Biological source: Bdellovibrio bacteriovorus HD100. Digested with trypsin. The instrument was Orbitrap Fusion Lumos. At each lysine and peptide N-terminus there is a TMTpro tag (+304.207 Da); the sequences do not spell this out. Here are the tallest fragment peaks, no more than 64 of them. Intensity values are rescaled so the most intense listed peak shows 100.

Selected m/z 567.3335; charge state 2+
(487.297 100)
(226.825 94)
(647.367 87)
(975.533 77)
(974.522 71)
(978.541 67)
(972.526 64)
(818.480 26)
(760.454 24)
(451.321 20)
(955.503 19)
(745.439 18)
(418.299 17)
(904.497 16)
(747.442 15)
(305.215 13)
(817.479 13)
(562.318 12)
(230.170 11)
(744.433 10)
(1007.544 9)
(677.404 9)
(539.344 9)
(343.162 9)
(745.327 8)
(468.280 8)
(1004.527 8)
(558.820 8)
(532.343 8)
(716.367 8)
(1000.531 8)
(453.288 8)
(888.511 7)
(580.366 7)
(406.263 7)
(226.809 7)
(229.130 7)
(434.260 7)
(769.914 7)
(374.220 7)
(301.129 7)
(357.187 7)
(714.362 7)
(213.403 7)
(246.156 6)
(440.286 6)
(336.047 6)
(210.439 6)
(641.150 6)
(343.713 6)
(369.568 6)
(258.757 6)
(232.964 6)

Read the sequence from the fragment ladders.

Since the precursor at m/z 567.3335 has charge 2+, its neutral mass is 1132.652 Da.

y series (read from the C-terminus; start 19.018, water plus a proton):
y2 246.156: +227.138 = possibly A + R, or L/I + N, or Q + V
y3 374.220: +128.064 = Q
y4 487.297: +113.077 = L/I
y6 716.367: +229.070 = possibly D + N
From the last y ion to the intact peptide (MH+): 417.29 = L/I with the terminal +304.21

We read the b series from the N-terminus, starting from a proton (1.007):
b1 418.299: +417.292 = L/I with the terminal +304.21
b2 532.343: +114.044 = N
b3 647.367: +115.024 = D
b4 760.454: +113.087 = L/I
b5 888.511: +128.057 = Q
MH+ minus water minus the last b ion: 227.14 = possibly A + R, or L/I + N, or Q + V

Reading, N- to C-terminus: LNDLQ(227.138 Da) (unresolved stretches are given as masses). L stands for leucine or isoleucine, which have the same mass.

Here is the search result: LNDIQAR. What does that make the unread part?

Gap 227.138 -> AR (227.138)
Total: 1132.653 Da calculated, 1132.652 Da from the precursor.

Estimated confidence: probable
Assigned peaks:
229.130	y2-NH3
246.156	y2
305.215	intact tag
343.162	internal-NDI
357.187	y3-NH3
374.220	y3
418.299	b1
487.297	y4
532.343	b2
558.820	parent-NH3^2+
647.367	b3
716.367	y6
760.454	b4
888.511	b5